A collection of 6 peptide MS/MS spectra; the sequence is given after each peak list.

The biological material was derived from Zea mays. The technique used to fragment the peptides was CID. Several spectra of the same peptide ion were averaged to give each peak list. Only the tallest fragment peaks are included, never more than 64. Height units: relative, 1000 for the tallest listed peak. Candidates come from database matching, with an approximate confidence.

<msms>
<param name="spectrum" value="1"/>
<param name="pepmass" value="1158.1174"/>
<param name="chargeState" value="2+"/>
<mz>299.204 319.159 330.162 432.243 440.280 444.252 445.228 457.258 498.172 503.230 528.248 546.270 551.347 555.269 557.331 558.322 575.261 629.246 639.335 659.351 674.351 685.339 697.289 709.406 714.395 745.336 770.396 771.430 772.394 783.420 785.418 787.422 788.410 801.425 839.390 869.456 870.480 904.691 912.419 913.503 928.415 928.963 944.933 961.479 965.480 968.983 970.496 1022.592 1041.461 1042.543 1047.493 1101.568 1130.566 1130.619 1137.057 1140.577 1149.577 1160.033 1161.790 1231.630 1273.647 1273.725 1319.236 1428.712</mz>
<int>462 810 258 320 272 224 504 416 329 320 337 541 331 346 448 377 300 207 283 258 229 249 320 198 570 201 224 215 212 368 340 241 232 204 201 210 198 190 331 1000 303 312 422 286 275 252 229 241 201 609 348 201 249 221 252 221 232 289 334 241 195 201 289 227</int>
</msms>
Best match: KDC[+57.0215]VALLLESGAAVTLQNLDGK, 90%
Elemental formula: C99H171N27O34S
Intensity explained: 32%
Order not fixed by the main ion series: K1-V4, A5-L8, S10-V14, D20-K22
Fragment assignments: {"y3": 319.159, "int LES": 330.162, "y4": 432.243, "b4": 503.230, "y5": 546.270, "y6": 674.351, "b14++": 714.395, "y7-NH3": 770.396, "b7-NH3": 783.420, "y7": 787.422, "y8-H2O": 870.480, "b8": 913.503, "y9-NH3": 970.496, "b9": 1042.543, "parent-NH3++": 1149.577, "y13": 1273.647}

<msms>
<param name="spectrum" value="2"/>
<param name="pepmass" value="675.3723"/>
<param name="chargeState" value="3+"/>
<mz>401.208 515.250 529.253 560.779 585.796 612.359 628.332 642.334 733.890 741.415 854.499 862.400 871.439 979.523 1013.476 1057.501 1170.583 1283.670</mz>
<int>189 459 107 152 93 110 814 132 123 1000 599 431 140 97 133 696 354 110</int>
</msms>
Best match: KGAILEGSDADIIILNPER, 90%
Elemental formula: C88H150N24O30
Intensity explained: 84%
Order not fixed by the main ion series: K1-E6, G7-D9, A10-D11, P17-R19
Fragment assignments: {"y3": 401.208, "y4": 515.250, "b11++": 529.253, "b12++": 585.796, "b6": 612.359, "y5": 628.332, "b13++": 642.334, "y6": 741.415, "y7": 854.499, "b9": 871.439, "b11": 1057.501, "b12": 1170.583, "b13": 1283.670}

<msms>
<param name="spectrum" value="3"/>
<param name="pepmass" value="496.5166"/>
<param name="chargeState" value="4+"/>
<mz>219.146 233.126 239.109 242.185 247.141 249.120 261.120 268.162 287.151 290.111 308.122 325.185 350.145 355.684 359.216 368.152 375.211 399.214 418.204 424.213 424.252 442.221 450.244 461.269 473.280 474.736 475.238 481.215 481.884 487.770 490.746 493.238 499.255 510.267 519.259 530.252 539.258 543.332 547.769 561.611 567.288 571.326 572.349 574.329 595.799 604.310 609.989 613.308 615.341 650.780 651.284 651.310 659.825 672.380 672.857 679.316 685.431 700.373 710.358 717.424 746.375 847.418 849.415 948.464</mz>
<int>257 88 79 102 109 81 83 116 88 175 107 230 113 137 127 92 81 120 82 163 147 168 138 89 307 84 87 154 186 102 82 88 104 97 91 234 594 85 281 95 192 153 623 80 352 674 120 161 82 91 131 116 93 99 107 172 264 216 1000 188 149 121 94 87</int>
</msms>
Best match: IK[+42.0106]PAVNQIETHPYFQR, 90%; else [+42.0106]-IKPAVNQIETHPYFQR, 10%
Elemental formula: C91H139N25O25
Intensity explained: 36%
Order not fixed by the main ion series: I1-K2, P3-N6, F14-R16
Fragment assignments (first sequence): {"int PAV": 268.162, "int ETH-H2O": 350.145, "y5++": 355.684, "int ETH": 368.152, "y6++": 424.213, "y3": 450.244, "y7++": 474.736, "y7++ M+1": 475.238, "int PAVNQ": 510.267, "y8-H2O++": 530.252, "y8++": 539.258, "y14+++": 567.288, "y9++": 595.799, "y4": 613.308, "y10-NH3++": 651.310, "y10++": 659.825, "y5": 710.358, "y6": 847.418, "y7": 948.464}

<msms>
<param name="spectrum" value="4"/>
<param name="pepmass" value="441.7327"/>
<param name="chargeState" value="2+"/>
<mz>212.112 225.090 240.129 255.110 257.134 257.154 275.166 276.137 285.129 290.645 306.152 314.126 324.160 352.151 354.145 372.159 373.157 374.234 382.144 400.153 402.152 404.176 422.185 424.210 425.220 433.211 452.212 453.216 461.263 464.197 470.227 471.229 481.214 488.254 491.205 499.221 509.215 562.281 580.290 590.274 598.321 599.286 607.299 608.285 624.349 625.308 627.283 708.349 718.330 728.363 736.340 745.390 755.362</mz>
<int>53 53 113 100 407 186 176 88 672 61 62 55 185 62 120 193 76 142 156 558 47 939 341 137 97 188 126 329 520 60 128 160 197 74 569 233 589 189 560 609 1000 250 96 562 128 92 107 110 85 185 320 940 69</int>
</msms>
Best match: HFHSVQK, 99%
Elemental formula: C40H59N13O10
Intensity explained: 75%
Order not fixed by the main ion series: none
Fragment assignments: {"int HS": 225.090, "b4++": 255.110, "a2": 257.134, "y2-H2O": 257.154, "y2": 275.166, "b2": 285.129, "int HSV-H2O": 306.152, "int HSV": 324.160, "int FHS-H2O": 354.145, "int FHS": 372.159, "int FHS M+1": 373.157, "y3": 374.234, "b3-H2O": 404.176, "b3": 422.185, "parent-NH3++": 433.211, "int HSVQ": 452.212, "y4": 461.263, "int FHSV": 471.229, "b4-H2O": 491.205, "b4": 509.215, "a5": 580.290, "b5-H2O": 590.274, "y5": 598.321, "b5": 608.285, "a6": 708.349, "b6-H2O": 718.330, "y6-NH3": 728.363, "b6": 736.340, "y6": 745.390}

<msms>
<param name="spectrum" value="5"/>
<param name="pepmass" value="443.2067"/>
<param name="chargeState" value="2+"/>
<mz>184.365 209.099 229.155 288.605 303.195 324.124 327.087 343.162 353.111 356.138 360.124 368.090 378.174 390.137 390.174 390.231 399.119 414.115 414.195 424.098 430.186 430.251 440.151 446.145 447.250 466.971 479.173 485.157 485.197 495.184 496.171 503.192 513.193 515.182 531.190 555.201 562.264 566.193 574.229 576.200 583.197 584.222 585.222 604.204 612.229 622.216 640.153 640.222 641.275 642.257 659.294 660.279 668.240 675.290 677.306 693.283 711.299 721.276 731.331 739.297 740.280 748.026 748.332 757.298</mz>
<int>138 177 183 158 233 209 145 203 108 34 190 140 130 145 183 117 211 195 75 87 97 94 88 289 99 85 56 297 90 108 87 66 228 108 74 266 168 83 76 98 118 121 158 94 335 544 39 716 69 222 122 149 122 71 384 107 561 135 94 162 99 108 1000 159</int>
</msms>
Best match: HADDGSGVK, 99%
Elemental formula: C35H56N12O15
Intensity explained: 51%
Order not fixed by the main ion series: none
Fragment assignments: {"b2": 209.099, "y2-NH3": 229.155, "y3": 303.195, "b3": 324.124, "y4": 390.231, "y5": 447.250, "b5": 496.171, "a6": 555.201, "y6": 562.264, "b6": 583.197, "a7": 612.229, "b7-H2O": 622.216, "b7": 640.222, "y7-H2O": 659.294, "y7-NH3": 660.279, "y7": 677.306, "a8": 711.299, "b8-H2O": 721.276, "b8": 739.297, "y8": 748.332}

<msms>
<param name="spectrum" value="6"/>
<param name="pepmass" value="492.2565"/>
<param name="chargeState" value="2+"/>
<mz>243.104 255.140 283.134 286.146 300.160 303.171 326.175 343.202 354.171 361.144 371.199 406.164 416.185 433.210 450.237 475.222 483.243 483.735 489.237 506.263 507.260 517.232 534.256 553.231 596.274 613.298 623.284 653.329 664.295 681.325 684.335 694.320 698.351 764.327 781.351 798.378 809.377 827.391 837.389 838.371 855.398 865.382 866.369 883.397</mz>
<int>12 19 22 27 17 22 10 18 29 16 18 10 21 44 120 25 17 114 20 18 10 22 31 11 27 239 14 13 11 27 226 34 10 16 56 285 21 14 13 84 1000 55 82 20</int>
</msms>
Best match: KGNAYFQR, 99%
Elemental formula: C44H66N14O12
Intensity explained: 87%
Protein's organism: Zea mays
Order not fixed by the main ion series: none
Fragment assignments: {"int GNA": 243.104, "b3-NH3": 283.134, "y2-NH3": 286.146, "b3": 300.160, "y2": 303.171, "a4": 343.202, "b4-NH3": 354.171, "b4": 371.199, "int GNAY": 406.164, "y3-NH3": 433.210, "y3": 450.237, "parent-H2O++": 483.243, "parent-NH3++": 483.735, "a5": 506.263, "a5 M+1": 507.260, "b5-NH3": 517.232, "b5": 534.256, "y4-NH3": 596.274, "y4": 613.298, "a6": 653.329, "b6-NH3": 664.295, "b6": 681.325, "y5": 684.335, "y6-NH3": 781.351, "y6": 798.378, "b7": 809.377, "y7-NH3": 838.371, "y7": 855.398}